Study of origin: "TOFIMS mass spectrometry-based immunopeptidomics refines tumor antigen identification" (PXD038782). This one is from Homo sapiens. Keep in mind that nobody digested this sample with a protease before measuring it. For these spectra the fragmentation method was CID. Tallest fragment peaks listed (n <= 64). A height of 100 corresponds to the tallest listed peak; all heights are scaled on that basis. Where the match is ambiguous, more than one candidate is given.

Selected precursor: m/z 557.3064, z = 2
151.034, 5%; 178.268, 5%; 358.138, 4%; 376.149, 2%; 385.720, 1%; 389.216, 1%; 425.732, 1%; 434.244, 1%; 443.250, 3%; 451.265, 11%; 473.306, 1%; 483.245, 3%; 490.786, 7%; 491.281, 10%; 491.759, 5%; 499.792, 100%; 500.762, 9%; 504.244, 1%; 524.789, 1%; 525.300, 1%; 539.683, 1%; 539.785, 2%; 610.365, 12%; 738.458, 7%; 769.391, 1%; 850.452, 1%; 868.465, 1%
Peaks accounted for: {"b(3)-H2O+": 358.138, "b(3)+": 376.149, "int. PYK": 389.216, "b(7)-H2O++": 425.732, "y(7)++": 451.265, "y(4)+": 473.306, "b(8)-NH3++": 483.245, "y(8)-NH3++": 491.281, "b(8)++": 491.759, "y(8)++": 499.792, "b(4)+": 504.244, "y(5)+": 610.365, "y(6)+": 738.458, "b(6)+": 769.391, "b(7)-H2O+": 850.452, "b(7)+": 868.465}
Hits:
1. DPYKHKVNI (confident, 99%)
PTMs: none | Chemical formula: C51H80N14O14 | Precursor error: +0.4 ppm | Matched intensity: 81% | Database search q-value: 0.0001 | From protein: Serine/threonine-protein kinase mTOR (MTOR, P42345) | Protein positions: 895-903 | Taxon: Homo sapiens